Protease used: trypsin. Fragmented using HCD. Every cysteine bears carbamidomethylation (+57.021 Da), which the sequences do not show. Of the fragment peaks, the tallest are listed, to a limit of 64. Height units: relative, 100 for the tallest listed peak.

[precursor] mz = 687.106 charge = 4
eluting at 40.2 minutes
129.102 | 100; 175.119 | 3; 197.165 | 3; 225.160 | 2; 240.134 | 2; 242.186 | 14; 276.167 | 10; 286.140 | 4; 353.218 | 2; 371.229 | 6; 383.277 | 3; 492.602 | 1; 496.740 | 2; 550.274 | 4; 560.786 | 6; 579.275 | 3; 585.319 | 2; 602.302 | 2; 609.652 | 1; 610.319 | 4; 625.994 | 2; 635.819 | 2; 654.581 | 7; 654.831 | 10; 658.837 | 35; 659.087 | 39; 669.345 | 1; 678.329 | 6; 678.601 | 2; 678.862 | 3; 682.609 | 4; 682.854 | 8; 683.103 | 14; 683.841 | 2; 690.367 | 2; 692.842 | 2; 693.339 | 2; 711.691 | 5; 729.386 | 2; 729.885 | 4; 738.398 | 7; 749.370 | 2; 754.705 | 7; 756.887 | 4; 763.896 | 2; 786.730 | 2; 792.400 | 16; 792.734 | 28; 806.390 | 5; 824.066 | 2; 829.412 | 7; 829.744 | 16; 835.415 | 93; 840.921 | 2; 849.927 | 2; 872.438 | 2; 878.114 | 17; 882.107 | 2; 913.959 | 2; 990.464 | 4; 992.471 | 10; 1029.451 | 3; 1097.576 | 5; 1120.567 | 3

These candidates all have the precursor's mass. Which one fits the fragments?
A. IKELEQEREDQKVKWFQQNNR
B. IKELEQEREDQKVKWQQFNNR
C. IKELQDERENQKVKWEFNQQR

The answer is IKELEQEREDQKVKWQQFNNR, option B. How many b and y ions does each candidate match? 20 for A, 22 for B and 7 for C.

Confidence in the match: near certain
Fragment matches: 175.119 -> y1+, 550.274 -> y4+, 678.329 -> y5+, 806.390 -> y6+, 992.471 -> y7+, 496.740 -> y7++, 1120.567 -> y8+, 560.786 -> y8++, 610.319 -> y9++, 738.398 -> y11++, 492.602 -> y11+++, 625.994 -> y14+++, 711.691 -> y16+++, 754.705 -> y17+++, 792.400 -> y18+++, 835.415 -> y19+++, 878.114 -> y20+++, 658.837 -> y20++++, 242.186 -> b2+, 371.229 -> b3+, 635.819 -> b10++, 763.896 -> b12++, 585.319 -> b14+++, 729.885 -> y11-NH3++, 225.160 -> b2-NH3+, 353.218 -> b3-H2O+, 682.609 -> precursor-H2O++++, 682.854 -> precursor-NH3++++, 659.087 -> y20++++ iso1, 683.103 -> precursor-NH3++++ iso1, 792.734 -> y18+++ iso1